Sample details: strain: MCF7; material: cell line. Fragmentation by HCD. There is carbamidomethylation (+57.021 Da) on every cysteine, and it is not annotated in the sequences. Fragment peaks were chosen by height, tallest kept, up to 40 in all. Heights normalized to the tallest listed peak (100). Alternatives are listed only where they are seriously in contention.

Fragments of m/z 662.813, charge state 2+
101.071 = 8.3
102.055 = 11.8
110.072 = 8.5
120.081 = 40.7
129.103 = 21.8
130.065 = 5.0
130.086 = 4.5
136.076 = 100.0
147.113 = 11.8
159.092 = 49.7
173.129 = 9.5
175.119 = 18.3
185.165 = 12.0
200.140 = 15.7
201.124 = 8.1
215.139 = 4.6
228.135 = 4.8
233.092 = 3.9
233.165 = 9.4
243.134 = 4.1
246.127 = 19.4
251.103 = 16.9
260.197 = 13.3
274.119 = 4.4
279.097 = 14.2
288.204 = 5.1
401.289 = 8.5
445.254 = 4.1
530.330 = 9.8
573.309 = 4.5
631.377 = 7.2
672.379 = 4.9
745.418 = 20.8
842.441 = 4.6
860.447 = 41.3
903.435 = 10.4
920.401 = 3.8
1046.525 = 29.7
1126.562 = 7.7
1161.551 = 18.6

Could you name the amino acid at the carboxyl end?
Arginine, written R.

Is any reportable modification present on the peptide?
No modification to report.

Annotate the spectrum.
175.12: y1+ +R, 288.20: y2+ +I, 401.29: y3+ +L, 530.33: y4+ +E, 631.38: y5+ +T, 745.42: y6+ +N, 860.45: y7+ +D, 1046.53: y8+ +W, 1161.55: y9+ +D, 279.10: b2+ +YD, 842.44: y7-H2O+, 251.10: a2+, 215.14: int EL-CO, 243.13: int EL, 102.06: E immonium, 136.08: Y immonium, 159.09: W immonium

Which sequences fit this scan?
YDWDNTELIR
Estimated probability: 0.99